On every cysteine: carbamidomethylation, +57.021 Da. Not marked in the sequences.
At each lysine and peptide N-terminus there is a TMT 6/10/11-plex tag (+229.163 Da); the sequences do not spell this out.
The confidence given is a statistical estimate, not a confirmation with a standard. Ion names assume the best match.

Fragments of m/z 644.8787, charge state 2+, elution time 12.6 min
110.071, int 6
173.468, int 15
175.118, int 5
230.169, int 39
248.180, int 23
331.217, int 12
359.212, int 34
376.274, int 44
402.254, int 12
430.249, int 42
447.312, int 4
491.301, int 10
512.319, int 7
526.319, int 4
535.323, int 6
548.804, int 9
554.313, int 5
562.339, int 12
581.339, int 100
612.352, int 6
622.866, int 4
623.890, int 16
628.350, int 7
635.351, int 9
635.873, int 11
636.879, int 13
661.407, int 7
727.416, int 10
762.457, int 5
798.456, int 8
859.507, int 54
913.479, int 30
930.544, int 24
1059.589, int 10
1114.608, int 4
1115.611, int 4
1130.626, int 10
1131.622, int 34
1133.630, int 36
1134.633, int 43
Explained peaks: 376.27 y(1) +K, 491.30 y(2) +D, 562.34 y(3) +A, 661.41 y(4) +V, 762.46 y(5) +T, 859.51 y(6) +P, 930.54 y(7) +A, 359.21 b(1) +E, 430.25 b(2) +A, 628.35 b(4) +PT, 727.42 b(5) +V, 798.46 b(6) +A, 913.48 b(7) +D, 331.22 a(1), 402.25 a(2), 635.87 precursor-H2O(2+), 230.17 intact tag
Proposed peptide: EAPTVADK (almost certain, 99%)
Mods: only the fixed ones | Formula: C51[13C]8H99N11[15N]2O18 | Intensity explained: 49% | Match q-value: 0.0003 | From protein: MIOS-like alpha-solenoid domain-containing protein (CTHT_0025440, G0S5Z2) | Species: Chaetomium thermophilum | Order taken from the database: none

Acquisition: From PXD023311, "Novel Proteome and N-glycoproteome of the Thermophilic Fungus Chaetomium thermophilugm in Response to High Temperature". Source species: Thermochaetoides thermophila. Sample conditions: strain: CGMCC 3.17990; material: mycelium; medium: CCM medium; time: 3 days growth; temperature: 30, 50 and 55 °C mixed in one TMT set; fraction: 8. The protein sample was treated with trypsin for digestion. The spectra come from Q Exactive Plus, and fragmentation was by HCD.